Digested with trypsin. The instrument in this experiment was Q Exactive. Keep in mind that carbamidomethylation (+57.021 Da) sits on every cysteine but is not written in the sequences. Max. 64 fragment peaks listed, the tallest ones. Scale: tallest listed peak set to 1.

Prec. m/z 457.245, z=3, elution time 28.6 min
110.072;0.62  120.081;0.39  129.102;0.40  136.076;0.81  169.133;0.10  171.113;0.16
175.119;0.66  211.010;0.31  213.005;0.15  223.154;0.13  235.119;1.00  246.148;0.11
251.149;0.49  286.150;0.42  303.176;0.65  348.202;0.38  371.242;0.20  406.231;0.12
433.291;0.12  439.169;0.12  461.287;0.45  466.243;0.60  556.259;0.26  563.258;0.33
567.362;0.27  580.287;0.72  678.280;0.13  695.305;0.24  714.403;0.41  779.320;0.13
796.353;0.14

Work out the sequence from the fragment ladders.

For the precursor at m/z 457.245 in charge state 3+, the neutral mass is 1368.713 Da.

The y ladder begins at 19.018 (water plus a proton) and is read from the C-terminus:
y1 175.119: +156.101 = R
y2 303.176: +128.057 = Q
y3 466.243: +163.067 = Y
y4 580.287: +114.044 = N
y5 695.305: +115.018 = D
y6 796.353: +101.048 = T
Mass difference, last y ion to MH+: 573.37 = residues left unassigned

b series | from N-terminus | start H+ (1.007):
b? 348.202: +347.195 = residues left unassigned
b? 461.287: +113.085 = L/I

From b 461.287, y 796.353 and the neutral mass: 113.09 = L/I

What the steps support is [347.195 Da]LLTDNYQR; they leave the rest open. Any L could be I.

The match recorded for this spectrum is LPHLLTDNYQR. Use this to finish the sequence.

The gap of 347.195 is LPH, calculated 347.196.
Peptide mass: 1368.715 Da (calculated).

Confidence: firm
Fragment assignments: 110.072 (immonium H); 136.076 (immonium Y); 175.119 (y1); 223.154 (int HL-CO); 235.119 (int PH); 251.149 (int HL); 286.150 (y2-NH3); 303.176 (y2); 348.202 (b3); 433.291 (a4); 461.287 (b4); 466.243 (y3); 563.258 (y4-NH3); 580.287 (y4); 678.280 (y5-NH3); 695.305 (y5); 779.320 (y6-NH3); 796.353 (y6)